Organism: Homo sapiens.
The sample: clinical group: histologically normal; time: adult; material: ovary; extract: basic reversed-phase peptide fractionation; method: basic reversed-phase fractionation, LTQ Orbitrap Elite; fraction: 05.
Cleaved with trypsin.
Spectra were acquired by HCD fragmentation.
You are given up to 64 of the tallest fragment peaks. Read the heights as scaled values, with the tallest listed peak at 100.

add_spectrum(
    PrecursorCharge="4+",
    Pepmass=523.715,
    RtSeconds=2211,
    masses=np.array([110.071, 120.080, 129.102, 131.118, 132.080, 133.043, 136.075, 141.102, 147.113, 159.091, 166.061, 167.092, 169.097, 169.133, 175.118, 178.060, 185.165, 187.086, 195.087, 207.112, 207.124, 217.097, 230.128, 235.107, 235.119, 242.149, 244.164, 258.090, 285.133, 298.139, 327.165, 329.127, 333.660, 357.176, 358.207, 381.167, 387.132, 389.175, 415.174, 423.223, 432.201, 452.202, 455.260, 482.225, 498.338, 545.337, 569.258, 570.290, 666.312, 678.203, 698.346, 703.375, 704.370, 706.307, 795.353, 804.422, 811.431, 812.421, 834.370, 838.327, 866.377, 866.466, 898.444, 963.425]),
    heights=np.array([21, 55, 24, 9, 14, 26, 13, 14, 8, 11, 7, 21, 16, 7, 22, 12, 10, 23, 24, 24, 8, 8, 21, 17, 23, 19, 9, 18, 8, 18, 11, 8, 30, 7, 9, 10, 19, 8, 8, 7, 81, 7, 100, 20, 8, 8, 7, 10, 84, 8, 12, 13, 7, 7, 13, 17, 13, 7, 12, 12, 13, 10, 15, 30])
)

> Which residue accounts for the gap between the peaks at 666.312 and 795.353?
Peak-to-peak difference 129.041; matches glutamine (Q) with deamidation, residue mass 129.043.

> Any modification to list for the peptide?
Yes (carbamidomethylation on C6, carbamidomethylation on C9, deamidation on Q12 and carbamidomethylation on C16).

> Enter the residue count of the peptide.
Its length is 17 residues.

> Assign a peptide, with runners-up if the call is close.
  AWGHPC[Carbamidomethyl]EMC[Carbamidomethyl]PAQ[Deamidated]PHPC[Carbamidomethyl]R	99%

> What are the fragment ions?
  666.312 y5
  432.201 y3
  333.660 y5^2
  133.043 imm(C(cam))
  175.118 y1
  230.128 a2
  110.071 imm(H)
  482.225 y8^2
  387.132 internal PC[Carbamidomethyl]E
  298.139 internal PAQ[Deamidated]
  795.353 y6
  838.327 b7
  159.091 imm(W)
  381.167 internal WGH
  678.203 internal PC[Carbamidomethyl]EMC[Carbamidomethyl]
  415.174 y3-17
  329.127 internal C[Carbamidomethyl]PA
  285.133 y4^2
  452.202 b4
  569.258 y4

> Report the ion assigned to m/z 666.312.
The ion at m/z 666.312 is y5, corresponding to the last 5 residues (PHPCR), charge 1+.

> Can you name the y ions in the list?
y1, y3, y4, y5, y6 and y8.

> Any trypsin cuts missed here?
None.

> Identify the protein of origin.
Fibrillin-1 (FBN1, P35555), residues 216 to 232.